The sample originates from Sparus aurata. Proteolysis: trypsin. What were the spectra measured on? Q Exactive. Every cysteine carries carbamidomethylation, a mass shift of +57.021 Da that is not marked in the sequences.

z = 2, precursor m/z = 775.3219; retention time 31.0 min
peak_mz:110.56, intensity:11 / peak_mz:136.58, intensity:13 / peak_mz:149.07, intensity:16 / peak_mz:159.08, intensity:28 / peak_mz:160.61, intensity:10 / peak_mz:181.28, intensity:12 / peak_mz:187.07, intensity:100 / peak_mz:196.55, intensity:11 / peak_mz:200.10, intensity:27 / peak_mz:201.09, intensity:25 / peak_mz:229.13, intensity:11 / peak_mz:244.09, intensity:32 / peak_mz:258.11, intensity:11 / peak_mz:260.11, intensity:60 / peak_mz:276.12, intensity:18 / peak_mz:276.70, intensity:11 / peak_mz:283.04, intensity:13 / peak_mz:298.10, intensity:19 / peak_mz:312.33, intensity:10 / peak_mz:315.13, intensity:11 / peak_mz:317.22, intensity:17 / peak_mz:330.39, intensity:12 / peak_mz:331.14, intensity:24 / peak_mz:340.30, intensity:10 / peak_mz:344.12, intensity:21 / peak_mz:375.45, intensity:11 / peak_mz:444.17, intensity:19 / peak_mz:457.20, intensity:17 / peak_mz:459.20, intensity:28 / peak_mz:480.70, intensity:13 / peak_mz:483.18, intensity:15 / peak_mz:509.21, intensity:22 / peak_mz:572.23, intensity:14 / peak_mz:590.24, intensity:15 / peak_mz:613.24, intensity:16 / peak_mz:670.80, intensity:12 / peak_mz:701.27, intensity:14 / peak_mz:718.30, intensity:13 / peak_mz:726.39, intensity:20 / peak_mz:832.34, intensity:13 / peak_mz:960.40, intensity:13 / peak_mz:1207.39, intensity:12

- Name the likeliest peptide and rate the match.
  MQAQMQNQGAGEGEA (99%)

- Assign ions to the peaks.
  201.09 [y2-18]; 244.09 [int(GEG)]; 258.11 [y3-18]; 260.11 [b2]; 276.12 [y3]; 315.13 [int(GAGE)]; 331.14 [b3]; 444.17 [y5-18]; 459.20 [b4]; 572.23 [b5-18]; 590.24 [b5]; 701.27 [b6-17]; 718.30 [b6]; 832.34 [b7]; 960.40 [b8]

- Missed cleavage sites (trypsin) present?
  Missed sites: 0.

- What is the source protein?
  Septin (SEPTIN2, A0A671XUQ2), residues 357 to 371.